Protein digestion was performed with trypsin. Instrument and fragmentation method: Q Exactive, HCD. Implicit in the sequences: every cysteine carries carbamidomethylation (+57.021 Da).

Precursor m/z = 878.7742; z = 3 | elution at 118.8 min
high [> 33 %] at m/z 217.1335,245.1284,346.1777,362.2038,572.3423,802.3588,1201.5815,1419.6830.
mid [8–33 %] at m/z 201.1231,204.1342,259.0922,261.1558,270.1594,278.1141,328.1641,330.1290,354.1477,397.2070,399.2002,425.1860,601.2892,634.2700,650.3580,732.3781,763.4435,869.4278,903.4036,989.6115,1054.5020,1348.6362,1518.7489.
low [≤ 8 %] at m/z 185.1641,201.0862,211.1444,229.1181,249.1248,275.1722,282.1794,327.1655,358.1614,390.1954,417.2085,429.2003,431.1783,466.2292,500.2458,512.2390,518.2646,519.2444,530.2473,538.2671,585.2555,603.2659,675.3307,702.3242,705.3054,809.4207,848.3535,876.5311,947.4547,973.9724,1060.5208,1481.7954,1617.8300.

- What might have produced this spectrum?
  GLPFTATAEEVVAFFGQHCPITGGK
Estimated confidence: 0.99

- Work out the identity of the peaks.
    1419.6830 y13
  572.3423 y6
  362.2038 y4
  1201.5815 y11
  346.1777 internal PFT
  732.3781 y7
  261.1558 y3
  1518.7489 y14
  1054.5020 y10
  1348.6362 y12
  328.1641 internal PFT-H2O
  869.4278 y8
  601.2892 y11 2+
  330.1290 internal AEE
  204.1342 y2
  431.1783 internal TAEE
  429.2003 internal AEEV
  1617.8300 y15
  809.4207 y15 2+
  358.1614 internal EEV
  519.2444 y10-NH3 2+
  518.2646 internal PFTAT
  973.9724 y18 2+

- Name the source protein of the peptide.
  Epithelial splicing regulatory protein 1 (ESRP1, Q6NXG1), residues 332 to 356.

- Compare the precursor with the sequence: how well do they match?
  Referenced to the computed m/z of 878.7722, the error is +2.3 ppm.

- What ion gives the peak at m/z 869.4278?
  m/z 869.4278: y8, the last 8 residues (HCPITGGK), charge 1+.

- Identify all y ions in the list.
  y2, y3, y4, y6, y7, y8, y10, y11, y12, y13, y14, y15 and y18.